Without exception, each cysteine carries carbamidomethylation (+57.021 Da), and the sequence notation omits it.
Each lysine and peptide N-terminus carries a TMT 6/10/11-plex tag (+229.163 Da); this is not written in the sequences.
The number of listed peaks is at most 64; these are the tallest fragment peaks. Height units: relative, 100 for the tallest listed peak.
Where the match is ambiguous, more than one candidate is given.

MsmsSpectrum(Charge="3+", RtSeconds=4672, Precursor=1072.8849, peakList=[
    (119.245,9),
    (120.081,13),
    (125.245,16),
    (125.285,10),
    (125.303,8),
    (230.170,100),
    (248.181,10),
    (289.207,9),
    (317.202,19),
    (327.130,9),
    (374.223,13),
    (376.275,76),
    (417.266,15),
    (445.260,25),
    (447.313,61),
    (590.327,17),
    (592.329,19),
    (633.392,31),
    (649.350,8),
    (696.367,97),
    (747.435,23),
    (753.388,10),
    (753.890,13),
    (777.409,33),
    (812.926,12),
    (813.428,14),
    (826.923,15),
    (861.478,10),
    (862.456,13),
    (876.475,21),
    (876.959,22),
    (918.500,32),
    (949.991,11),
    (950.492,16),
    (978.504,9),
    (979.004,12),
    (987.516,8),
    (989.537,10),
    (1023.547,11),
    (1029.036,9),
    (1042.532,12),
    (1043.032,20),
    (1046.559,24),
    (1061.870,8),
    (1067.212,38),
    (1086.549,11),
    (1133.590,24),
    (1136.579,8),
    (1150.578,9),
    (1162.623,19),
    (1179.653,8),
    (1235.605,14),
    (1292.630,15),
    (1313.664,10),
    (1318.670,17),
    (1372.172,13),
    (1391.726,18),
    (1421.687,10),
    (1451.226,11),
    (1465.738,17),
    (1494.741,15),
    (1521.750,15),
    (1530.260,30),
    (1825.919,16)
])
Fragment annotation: y_1 +K (376.275) | y_2 +A (447.313) | y_3 +W (633.392) | y_4 +N (747.435) | y_5 +N (861.478) | y_6 +G (918.500) | y_7 +A (989.537) | y_8 +G (1046.559) | y_9 +S (1133.590) | y_11 +GQ (1318.670) | y_12 +F (1465.738) | y_15 +NFV (1825.919) | b_1 +S (317.202) | b_2 +G (374.223) | b_3 +A (445.260) | b_4 +F (592.329) | b_5 +G (649.350) | b_6 +Q (777.409) | b_7 +V (876.475) | b_8 +F (1023.547) | b_9 +R (1179.653) | b_9 2+ (590.327) | b_11 +PD (1391.726) | b_11 2+ (696.367) | b_12 2+ +N (753.388) | b_13 2+ +F (826.923) | b_15 2+ +VF (949.991) | b_16 2+ +G (978.504) | b_17 2+ +Q (1042.532) | b_22 2+ (1235.605) | b_23 2+ +N (1292.630) | b_9-NH3 (1162.623) | a_1 (289.207) | a_3 (417.266) | precursor-NH3 3+ (1067.212) | int. PDN (327.130) | imm(F) (120.081) | tag ion (230.170) | b_12 2+ iso1 (753.890) | b_15 2+ iso1 (950.492) | b_16 2+ iso1 (979.004) | b_17 2+ iso1 (1043.032)
Candidate sequences:
1) SGAFGQVFRPDNFVFGQSGAGNNWAK [secure]
Monoisotopic mass: 3215.6307 Da; Bond coverage: 24 of 25; Neutral mass: 3215.633 Da; Stretches of unproven order: P10-D11

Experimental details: Taxon: Gadus morhua. Juvenile male Atlantic cod were injected with the Ppar agonists WY-14,643 or GW501516 at low and high dose, or with solvent control. Liver proteomics with TMT 10-plex labelling was used to study effects on lipid metabolism. Sample details: material: liver. enzyme=trypsin. Measured on Q Exactive (HCD).